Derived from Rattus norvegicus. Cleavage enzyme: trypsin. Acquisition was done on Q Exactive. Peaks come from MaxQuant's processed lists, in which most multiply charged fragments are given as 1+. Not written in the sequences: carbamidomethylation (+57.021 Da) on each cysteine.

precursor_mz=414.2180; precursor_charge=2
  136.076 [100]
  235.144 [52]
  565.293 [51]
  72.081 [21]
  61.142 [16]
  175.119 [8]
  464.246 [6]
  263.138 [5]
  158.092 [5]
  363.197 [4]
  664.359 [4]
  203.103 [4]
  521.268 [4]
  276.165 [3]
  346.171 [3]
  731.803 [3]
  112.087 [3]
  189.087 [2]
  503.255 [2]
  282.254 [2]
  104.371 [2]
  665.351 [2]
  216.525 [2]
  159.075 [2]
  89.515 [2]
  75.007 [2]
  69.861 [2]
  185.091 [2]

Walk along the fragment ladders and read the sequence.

Given a precursor m/z of 414.2180 and a charge of 2+, the neutral mass equals 826.421 Da.

y-ion series, C-terminus onward, starting at 19.018 (water plus a proton):
y1 175.119: +156.101 = R
y2 276.165: +101.046 = T
y3 363.197: +87.032 = S
y4 464.246: +101.049 = T
y5 565.293: +101.047 = T
y6 664.359: +99.066 = V
Remaining mass between the last y ion and MH+: 163.07 = Y

Peptide match YVTTSTR; calc. mass 826.418 Da.

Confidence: 0.99
Peak labels: 72.081: imm(V) | 112.087: imm(R-17) | 136.076: imm(Y) | 158.092: y1-17 | 175.119: y1 | 185.091: internal TT-18 | 189.087: internal TS | 203.103: internal TT | 235.144: a2 | 263.138: b2 | 276.165: y2 | 346.171: b3-18 | 363.197: y3 | 464.246: y4 | 565.293: y5 | 664.359: y6